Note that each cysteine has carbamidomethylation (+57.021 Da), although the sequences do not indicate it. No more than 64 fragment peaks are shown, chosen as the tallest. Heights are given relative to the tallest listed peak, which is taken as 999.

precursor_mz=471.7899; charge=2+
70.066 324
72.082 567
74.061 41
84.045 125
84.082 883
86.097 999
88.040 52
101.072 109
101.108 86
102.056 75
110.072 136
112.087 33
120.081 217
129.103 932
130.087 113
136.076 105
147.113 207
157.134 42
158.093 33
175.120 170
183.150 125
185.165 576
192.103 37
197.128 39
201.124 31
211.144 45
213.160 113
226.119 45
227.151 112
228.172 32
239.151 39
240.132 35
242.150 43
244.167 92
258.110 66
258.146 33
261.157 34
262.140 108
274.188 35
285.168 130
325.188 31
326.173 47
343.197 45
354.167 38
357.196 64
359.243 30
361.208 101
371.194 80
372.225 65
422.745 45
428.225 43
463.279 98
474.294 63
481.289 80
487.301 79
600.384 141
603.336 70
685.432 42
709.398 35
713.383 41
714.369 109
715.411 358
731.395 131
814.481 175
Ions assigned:
m/z 72.082: V immonium
m/z 84.045: Q-NH3 immonium
m/z 84.082: K-NH3 immonium
m/z 86.097: L/I immonium
m/z 88.040: D immonium
m/z 101.072: Q immonium
m/z 101.108: a1
m/z 112.087: R-NH3 immonium
m/z 158.093: y1-NH3
m/z 175.120: y1
m/z 211.144: b2-NH3
m/z 228.172: b2
m/z 325.188: b3-H2O
m/z 326.173: b3-NH3
m/z 343.197: b3
m/z 359.243: y3
m/z 463.279: p-NH3^2
m/z 487.301: y4
m/z 600.384: y5
m/z 715.411: y6
m/z 814.481: y7
Best match: KVDIQALR
ID confidence: near certain, 99%
Runners-up: none close
Modified residues: none; Elemental formula: C41H75N13O12; Mass error: -0.6 ppm; Share of listed intensity explained: 46%; Bonds covered: 6 of 7; Protein match: Unconventional myosin-If (MYO1F, O00160); Position in protein: 813-820; Measured neutral mass: 941.565 Da
Looks chimeric with: VIQEIVDK [z=2] - y1 147.113, b2 213.160, y2 262.140, y3 361.208, y4 474.294, y5 603.336, y6 731.395

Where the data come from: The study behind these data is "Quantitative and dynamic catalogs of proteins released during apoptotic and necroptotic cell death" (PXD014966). The sample derives from Homo sapiens. Experimental condition: treatment: vehicle (DMSO); time: 7 h; method: label-free. The sample was digested using trypsin. Fragmentation type: HCD.